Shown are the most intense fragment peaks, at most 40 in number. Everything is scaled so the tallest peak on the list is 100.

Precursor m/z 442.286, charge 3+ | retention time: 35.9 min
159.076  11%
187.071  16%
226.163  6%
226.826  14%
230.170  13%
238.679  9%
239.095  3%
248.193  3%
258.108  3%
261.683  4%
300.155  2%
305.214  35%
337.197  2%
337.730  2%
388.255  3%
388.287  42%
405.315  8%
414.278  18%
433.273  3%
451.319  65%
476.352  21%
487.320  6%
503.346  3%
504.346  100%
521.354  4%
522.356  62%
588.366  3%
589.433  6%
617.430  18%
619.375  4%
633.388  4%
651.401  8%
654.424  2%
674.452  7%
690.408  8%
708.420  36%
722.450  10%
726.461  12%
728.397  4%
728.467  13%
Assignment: K[TMTpro]AIGEAK[TMTpro]
Probability correct: 70%
Other possibilities: [TMTpro]-KAIGEAK[TMTpro] (5%); something else (25%)
Peak assignments for the leading candidate: [(451.319, "y1"), (226.163, "y1^2+"), (522.356, "y2"), (261.683, "y2^2+"), (651.401, "y3"), (708.420, "y4"), (504.346, "b2"), (617.430, "b3"), (674.452, "b4"), (337.730, "b4^2+"), (633.388, "y3-H2O"), (690.408, "y4-H2O"), (487.320, "b2-NH3"), (405.315, "a1"), (476.352, "a2"), (589.433, "a3"), (159.076, "internal GE-CO"), (187.071, "internal GE"), (258.108, "internal GEA"), (300.155, "internal IGE"), (305.214, "tag ion")]

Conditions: Proteolysis was carried out with trypsin. Measurements were performed with Orbitrap Fusion Lumos as the instrument.